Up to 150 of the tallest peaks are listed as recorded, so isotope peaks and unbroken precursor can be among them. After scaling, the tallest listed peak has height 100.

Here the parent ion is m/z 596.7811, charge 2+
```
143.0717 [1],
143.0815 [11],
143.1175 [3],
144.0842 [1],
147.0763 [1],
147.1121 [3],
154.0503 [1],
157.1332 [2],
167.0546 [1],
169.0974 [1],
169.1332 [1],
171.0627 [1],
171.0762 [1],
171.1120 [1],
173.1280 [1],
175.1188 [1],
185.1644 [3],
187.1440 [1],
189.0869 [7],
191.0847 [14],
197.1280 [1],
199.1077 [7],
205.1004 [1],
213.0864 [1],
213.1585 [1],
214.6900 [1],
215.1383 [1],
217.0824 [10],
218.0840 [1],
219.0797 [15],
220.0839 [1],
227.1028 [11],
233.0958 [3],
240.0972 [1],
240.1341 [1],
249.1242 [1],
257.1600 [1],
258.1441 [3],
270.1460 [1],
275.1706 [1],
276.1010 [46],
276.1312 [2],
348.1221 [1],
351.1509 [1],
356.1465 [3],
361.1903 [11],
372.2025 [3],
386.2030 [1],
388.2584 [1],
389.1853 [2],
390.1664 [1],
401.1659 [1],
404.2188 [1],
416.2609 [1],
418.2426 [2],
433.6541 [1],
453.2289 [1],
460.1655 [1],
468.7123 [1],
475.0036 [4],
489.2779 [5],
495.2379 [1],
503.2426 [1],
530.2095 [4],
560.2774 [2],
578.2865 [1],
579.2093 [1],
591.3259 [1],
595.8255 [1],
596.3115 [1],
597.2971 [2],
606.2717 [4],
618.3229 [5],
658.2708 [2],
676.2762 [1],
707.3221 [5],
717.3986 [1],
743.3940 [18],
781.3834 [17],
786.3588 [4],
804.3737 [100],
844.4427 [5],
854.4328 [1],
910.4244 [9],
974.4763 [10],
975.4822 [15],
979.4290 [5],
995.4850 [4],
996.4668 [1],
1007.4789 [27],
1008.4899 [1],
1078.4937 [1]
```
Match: SMGLPTSDEQK, high
Modifications: none | Chemical formula: C48H81N13O20S | Precursor error: +2.9 ppm | Explained intensity: 55% | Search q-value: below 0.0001 | Protein match: Nuclear migration protein nudC (NUDC, Q9Y266) | Neutral mass: 1191.548 Da | Order not shown by the fragments: S1-M2, S7-D8
Marked peaks: 143.12 -> internal GL-CO; 147.11 -> y(1); 171.08 -> internal TS-H2O; 171.11 -> internal GL; 189.09 -> internal TS; 191.08 -> a(2); 199.11 -> internal PT; 219.08 -> b(2); 220.08 -> b(2) M+1; 257.16 -> y(2)-H2O; 258.14 -> y(2)-NH3; 275.17 -> y(2); 276.10 -> b(3); 361.19 -> a(4); 386.20 -> y(3)-H2O; 389.19 -> b(4); 401.17 -> internal PTSD; 404.22 -> y(3); 460.17 -> internal SDEQ; 530.21 -> internal PTSDE; 606.27 -> y(5); 658.27 -> internal PTSDEQ; 707.32 -> y(6); 786.36 -> y(7)-H2O; 804.37 -> y(7); 974.48 -> y(9)

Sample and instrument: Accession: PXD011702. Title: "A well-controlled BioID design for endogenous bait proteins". The analysed material came from Homo sapiens. The proteins had been digested by trypsin. Run on Q Exactive. Fragment peaks have been charge-reduced to 1+ wherever their charge could be determined.